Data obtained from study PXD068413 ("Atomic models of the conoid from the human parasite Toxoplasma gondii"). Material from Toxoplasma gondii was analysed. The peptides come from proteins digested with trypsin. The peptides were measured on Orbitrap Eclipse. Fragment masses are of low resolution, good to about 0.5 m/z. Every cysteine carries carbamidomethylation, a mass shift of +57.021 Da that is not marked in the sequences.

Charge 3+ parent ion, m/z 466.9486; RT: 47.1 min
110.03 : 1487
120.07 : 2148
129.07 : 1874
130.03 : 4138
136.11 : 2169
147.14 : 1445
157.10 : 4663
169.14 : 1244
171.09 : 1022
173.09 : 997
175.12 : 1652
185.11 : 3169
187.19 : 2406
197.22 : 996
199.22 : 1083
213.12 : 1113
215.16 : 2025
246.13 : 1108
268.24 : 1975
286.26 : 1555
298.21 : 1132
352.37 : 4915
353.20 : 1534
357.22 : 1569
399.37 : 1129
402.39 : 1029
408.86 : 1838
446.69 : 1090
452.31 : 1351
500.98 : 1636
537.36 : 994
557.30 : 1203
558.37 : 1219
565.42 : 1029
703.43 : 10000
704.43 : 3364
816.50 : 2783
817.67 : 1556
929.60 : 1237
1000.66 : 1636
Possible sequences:
#1 LATLAIIPSKESR, 99%
Intensity explained: 58%
Cleavages seen: 7 of 12
Protein match: Uncharacterized protein (TGME49_227000, S8F125)
Residues: 378-390
Organism: Toxoplasma gondii
Precursor neutral mass: 1397.824 Da
Residues whose order the peaks leave open: L1-A2, P8-S12
Explained peaks:
110.03 : 1487 (n/a)
120.07 : 2148 (n/a)
129.07 : 1874 (n/a)
130.03 : 4138 (n/a)
136.11 : 2169 (n/a)
147.14 : 1445 (n/a)
157.10 : 4663 (a(2) or y(1)-H2O)
169.14 : 1244 (n/a)
171.09 : 1022 (n/a)
173.09 : 997 (n/a)
175.12 : 1652 (y(1))
185.11 : 3169 (b(2))
187.19 : 2406 (n/a)
197.22 : 996 (n/a)
199.22 : 1083 (n/a)
213.12 : 1113 (n/a)
215.16 : 2025 (n/a)
246.13 : 1108 (n/a)
268.24 : 1975 (b(3)-H2O)
286.26 : 1555 (b(3))
298.21 : 1132 (n/a)
352.37 : 4915 (y(6) 2+)
353.20 : 1534 (n/a)
357.22 : 1569 (n/a)
399.37 : 1129 (b(4))
402.39 : 1029 (n/a)
408.86 : 1838 (y(7) 2+)
446.69 : 1090 (n/a)
452.31 : 1351 (b(5)-H2O)
500.98 : 1636 (y(9) 2+)
537.36 : 994 (n/a)
557.30 : 1203 (y(10) 2+)
558.37 : 1219 (n/a)
565.42 : 1029 (b(6)-H2O)
703.43 : 10000 (y(6))
704.43 : 3364 (y(6) iso1)
816.50 : 2783 (y(7))
817.67 : 1556 (y(7) iso1)
929.60 : 1237 (y(8))
1000.66 : 1636 (y(9))